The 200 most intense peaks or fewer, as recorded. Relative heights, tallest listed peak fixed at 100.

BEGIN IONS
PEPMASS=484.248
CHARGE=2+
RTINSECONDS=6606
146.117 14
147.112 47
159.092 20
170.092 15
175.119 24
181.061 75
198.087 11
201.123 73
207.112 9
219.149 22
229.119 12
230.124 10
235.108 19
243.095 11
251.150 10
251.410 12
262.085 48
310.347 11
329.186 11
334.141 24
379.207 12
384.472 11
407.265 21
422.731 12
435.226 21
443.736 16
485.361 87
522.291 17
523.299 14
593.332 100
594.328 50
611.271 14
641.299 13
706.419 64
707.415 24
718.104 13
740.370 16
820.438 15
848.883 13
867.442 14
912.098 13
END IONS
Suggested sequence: NM(ox)LADFLK 0.99
Mods: oxidation on M2
Molecular formula: C43H70N10O13S
Monoisotopic mass: 966.4845 Da
Matched intensity: 32%
Bond coverage: 5 of 7
Observed mass: 966.481 Da
Residues the ladder does not order: N1-M2, F6-L7
Labelled peaks: [(147.11, "y1"), (198.09, "b2-64"), (262.09, "b2"), (334.14, "internal ADF"), (407.27, "y3"), (522.29, "y4"), (593.33, "y5"), (706.42, "y6")]

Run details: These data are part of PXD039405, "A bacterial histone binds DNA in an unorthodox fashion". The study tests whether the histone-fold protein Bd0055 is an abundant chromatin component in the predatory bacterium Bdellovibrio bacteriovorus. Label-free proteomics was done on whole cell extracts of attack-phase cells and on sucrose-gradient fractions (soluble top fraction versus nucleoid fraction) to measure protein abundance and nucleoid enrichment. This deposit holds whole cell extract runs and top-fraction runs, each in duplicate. Recorded for this sample: organism: Bdellovibrio bacteriovorus; material: cells; extract: whole cell extract; method: Q Exactive, HCD, 120 min gradient. Proteolytic enzyme: trypsin. How were the ions fragmented? By HCD.